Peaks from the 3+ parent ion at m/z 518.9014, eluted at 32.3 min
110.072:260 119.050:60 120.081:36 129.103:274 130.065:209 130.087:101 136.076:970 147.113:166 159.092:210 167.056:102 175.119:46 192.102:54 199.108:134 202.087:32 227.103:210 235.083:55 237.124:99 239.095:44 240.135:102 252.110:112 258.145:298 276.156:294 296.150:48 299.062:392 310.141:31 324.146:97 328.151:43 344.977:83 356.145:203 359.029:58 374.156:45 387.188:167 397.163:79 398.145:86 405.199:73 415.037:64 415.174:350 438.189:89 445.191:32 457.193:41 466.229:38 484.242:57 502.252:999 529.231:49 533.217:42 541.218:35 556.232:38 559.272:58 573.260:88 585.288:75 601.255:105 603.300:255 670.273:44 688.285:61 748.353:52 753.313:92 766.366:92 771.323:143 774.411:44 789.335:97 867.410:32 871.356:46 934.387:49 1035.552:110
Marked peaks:
  110.07 immonium H
  129.10 y1-H2O
  130.09 y1-NH3
  136.08 immonium Y
  147.11 y1
  159.09 immonium W
  199.11 internal TP
  227.10 internal PE
  252.11 internal NH
  258.15 y2-H2O
  276.16 y2
  296.15 internal HW-CO
  310.14 internal TPE-H2O
  324.15 internal HW
  328.15 internal TPE
  356.15 internal PEE
  387.19 y3-H2O
  397.16 b3-H2O
  398.15 b3-NH3
  405.20 y3
  415.17 b3
  438.19 internal NHW
  457.19 internal TPEE
  484.24 y4-H2O
  502.25 y4
  573.26 a4
  585.29 y5-H2O
  601.26 b4
  603.30 y5
  670.27 b5-H2O
  688.29 b5
  748.35 y6-H2O
  766.37 y6
  771.32 b6-H2O
  789.34 b6
  867.41 y7
  934.39 b7-H2O
Shortlist:
* YNHWSTYTPEEK | confident, 99%
Formula: C71H95N17O23; Error: +2.4 ppm; Share of listed intensity explained: 76%; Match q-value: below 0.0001; Source protein: FprA family A-type flavoprotein (FUT82_13570, A0A0B7GWN0)

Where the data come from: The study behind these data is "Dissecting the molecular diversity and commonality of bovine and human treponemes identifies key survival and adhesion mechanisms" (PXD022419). The sample: organism: Treponema phagedenis; material: cell pellet. Protease for the digest: trypsin. Instrument = Q Exactive.